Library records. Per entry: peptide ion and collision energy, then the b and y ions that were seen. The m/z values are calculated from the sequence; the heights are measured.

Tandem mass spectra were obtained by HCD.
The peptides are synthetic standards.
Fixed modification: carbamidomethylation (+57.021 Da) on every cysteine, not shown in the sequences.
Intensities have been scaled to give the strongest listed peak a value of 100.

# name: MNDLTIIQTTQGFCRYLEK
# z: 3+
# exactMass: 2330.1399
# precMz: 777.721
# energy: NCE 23
   peak_mz  INTENSITY Annotation
   246.091         23        b2+
   361.118         33        b3+
   474.202         13        b4+
   575.249          8        b5+
   688.333          5        b6+
   701.843          8      y11++
   765.872         21      y12++
   822.414         56      y13++
   878.956         46      y14++
   929.476        100        b8+
   986.022         26      y16++
  1043.536         56      y17++
  1100.557         33      y18++

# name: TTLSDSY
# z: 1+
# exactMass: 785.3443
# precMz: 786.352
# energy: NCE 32
   peak_mz  INTENSITY Annotation
   182.081         28        y1+
   203.103         94        b2+
   269.113        100        y2+
   316.187         20        b3+
   384.140         13        y3+
   518.246         11        b5+
   584.256         13        y5+
   605.278         17        b6+

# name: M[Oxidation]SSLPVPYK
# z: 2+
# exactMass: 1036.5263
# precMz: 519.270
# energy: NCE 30
   peak_mz  INTENSITY Annotation
   147.113         15        y1+
   235.075         27        b2+
   302.179          9       y5++
   310.176          9        y2+
   322.107         17        b3+
   407.229        100        y3+
   435.191          4        b4+
   506.297          6        y4+
   603.350         71        y5+
   631.312          6        b6+
   716.434         25        y6+
   803.466         21        y7+
   890.498         16        y8+

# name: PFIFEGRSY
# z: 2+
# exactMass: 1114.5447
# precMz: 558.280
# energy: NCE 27
   peak_mz  INTENSITY Annotation
   182.081          4        y1+
   245.128        100        b2+
   269.113          3        y2+
   358.213         26        b3+
   424.227          2       b7++
   425.214          1        y3+
   467.743          2       b8++
   482.236         20        y4+
   505.281          4        b4+
   611.278         26        y5+
   634.324          3        b5+
   758.347         92        y6+
   847.446          1        b7+
   871.431         91        y7+
  1018.499         30        y8+

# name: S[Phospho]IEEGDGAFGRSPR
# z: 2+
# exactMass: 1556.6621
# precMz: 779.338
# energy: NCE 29
   peak_mz  INTENSITY Annotation
   175.119          3        y1+
   272.172          7        y2+
   359.204          4        y3+
   395.720          1       y7++
   424.230        100       y8++
   481.744          3       y9++
   510.254         26      y10++
   572.326          2        y5+
   574.776         22      y11++
   639.297         24      y12++
   695.839         50      y13++
   719.395          2        y6+
   847.453          6        y8+
  1286.505          1       b12+

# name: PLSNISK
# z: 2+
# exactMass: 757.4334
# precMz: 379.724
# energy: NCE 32
   peak_mz  INTENSITY Annotation
   147.113         69        y1+
   211.144         39        b2+
   234.145         88        y2+
   298.176         11        b3+
   347.229         28        y3+
   412.219         39        b4+
   461.272         13        y4+
   525.303          7        b5+
   548.304        100        y5+
   661.388         81        y6+